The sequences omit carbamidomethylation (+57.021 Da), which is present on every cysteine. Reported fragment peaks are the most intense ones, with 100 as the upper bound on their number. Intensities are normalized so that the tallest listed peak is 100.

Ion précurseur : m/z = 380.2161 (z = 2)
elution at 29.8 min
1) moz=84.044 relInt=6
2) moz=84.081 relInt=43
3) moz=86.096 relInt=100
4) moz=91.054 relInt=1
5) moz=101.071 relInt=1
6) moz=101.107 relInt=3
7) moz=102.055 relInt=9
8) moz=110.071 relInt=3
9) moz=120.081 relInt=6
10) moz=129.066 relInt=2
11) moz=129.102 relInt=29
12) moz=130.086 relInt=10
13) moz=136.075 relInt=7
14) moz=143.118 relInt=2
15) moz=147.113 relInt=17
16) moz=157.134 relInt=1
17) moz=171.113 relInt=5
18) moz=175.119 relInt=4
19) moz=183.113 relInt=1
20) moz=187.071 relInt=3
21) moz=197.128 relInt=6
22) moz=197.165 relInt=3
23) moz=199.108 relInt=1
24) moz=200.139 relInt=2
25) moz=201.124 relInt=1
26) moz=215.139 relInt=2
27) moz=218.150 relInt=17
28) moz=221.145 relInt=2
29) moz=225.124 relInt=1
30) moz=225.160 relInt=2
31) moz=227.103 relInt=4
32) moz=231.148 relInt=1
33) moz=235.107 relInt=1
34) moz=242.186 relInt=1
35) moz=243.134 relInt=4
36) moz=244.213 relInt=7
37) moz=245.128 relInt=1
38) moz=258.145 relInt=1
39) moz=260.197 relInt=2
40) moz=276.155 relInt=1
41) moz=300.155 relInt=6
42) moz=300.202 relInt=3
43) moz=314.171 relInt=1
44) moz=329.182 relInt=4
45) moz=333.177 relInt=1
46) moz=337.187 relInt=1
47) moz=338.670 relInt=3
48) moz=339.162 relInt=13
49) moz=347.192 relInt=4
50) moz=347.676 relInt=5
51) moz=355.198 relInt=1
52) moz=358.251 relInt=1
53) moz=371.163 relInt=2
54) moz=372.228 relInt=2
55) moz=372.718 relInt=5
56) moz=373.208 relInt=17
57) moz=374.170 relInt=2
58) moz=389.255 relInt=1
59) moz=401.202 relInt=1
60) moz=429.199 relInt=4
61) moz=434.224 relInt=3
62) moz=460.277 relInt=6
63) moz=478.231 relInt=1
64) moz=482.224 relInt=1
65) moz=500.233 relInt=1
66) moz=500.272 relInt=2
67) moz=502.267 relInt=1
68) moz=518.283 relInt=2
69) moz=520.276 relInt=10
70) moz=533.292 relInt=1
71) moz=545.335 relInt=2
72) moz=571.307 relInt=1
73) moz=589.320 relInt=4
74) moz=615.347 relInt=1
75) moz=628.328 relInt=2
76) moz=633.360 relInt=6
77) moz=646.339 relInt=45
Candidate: IGELEAK, 0.99
Calculated monoisotopic mass: 758.4174 Da; Precursor mass error: +0.3 ppm; Explained intensity: 69%; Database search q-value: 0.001; Protein: Myosin heavy chain (EHI_110180, C4LU72); Observed mass: 758.418 Da
Assigned peaks:
* 84.044 = imm(E-H2O)
* 84.081 = imm(K-NH3)
* 86.096 = imm(L/I)
* 101.107 = imm(K)
* 102.055 = imm(E)
* 129.102 = y1-H2O
* 130.086 = y1-NH3
* 143.118 = a2
* 147.113 = y1
* 171.113 = b2
* 187.071 = internal GE
* 200.139 = y2-H2O
* 201.124 = y2-NH3
* 215.139 = internal EL-CO
* 218.150 = y2
* 225.124 = internal EL-H2O
* 243.134 = internal EL
* 300.155 = b3
* 314.171 = internal LEA
* 329.182 = y3-H2O
* 347.192 = y3
* 429.199 = internal GELE
* 460.277 = y4
* 571.307 = y5-H2O
* 589.320 = y5
* 628.328 = y6-H2O
* 646.339 = y6

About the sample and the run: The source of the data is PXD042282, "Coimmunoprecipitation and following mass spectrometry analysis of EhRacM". organism=Entamoeba histolytica HM-1:IMSS. Sample details: strain: HM-1:IMSS; material: trophozoites; genotype: HA-EhRacM overexpression; treatment: DSP crosslinking; medium: BIS medium; extract: anti-HA co-immunoprecipitation eluate. The proteins had been digested by trypsin. The mass spectrometer was Orbitrap Fusion Lumos.